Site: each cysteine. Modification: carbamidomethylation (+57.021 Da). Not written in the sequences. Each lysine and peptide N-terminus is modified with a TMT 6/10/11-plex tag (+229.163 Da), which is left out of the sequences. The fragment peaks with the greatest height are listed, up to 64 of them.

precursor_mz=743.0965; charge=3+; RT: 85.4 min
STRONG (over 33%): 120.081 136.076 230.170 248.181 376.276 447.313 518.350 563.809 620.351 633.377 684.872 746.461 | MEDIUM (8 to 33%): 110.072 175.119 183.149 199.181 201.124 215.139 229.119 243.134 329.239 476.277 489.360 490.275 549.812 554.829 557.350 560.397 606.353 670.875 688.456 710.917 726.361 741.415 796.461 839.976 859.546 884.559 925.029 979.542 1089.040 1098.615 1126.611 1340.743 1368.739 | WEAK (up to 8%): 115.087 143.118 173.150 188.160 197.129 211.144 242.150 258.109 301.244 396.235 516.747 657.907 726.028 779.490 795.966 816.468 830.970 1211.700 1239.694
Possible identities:
1) LRYESTFLELIDAAK [0.99]
Modifications: only the fixed ones | Chemical formula: C97[13C]8H169N21[15N]2O29 | Calculated monoisotopic mass: 2226.2666 Da | Precursor mass error: +0.5 ppm | Backbone bonds with an ion: 10 of 14 | Order not shown by the fragments: L1-E4, S5-T6
Identified fragments:
| m/z | ion |
|---|---|
| 230.170 | whole tag |
| 376.276 | y1 |
| 633.377 | y4 |
| 684.872 | b9++ |
| 518.350 | y3 |
| 120.081 | imm. F |
| 447.313 | y2 |
| 563.809 | b7++ |
| 136.076 | imm. Y |
| 620.351 | b8++ |
| 746.461 | y5 |
| 1368.739 | b9 |
| 1126.611 | b7 |
| 243.134 | internal LE |
| 1098.615 | a7 |
| 1340.743 | a9 |
| 490.275 | b6++ |
| 859.546 | y6 |
| 215.139 | internal LE-CO |
| 229.119 | internal ID |
| 741.415 | b10++ |
| 201.124 | internal ID-CO |
| 979.542 | b6 |
| 1239.694 | b8 |
| 1211.700 | a8 |
| 258.109 | internal DAA |
| 396.235 | b4++ |

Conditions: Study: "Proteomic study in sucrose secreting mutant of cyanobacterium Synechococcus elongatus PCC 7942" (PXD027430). Taxon: Synechococcus elongatus PCC 7942 = FACHB-805. Recorded for this sample: strain: PCC 7942. The proteins were cleaved with trypsin. Instrument = Q Exactive HF.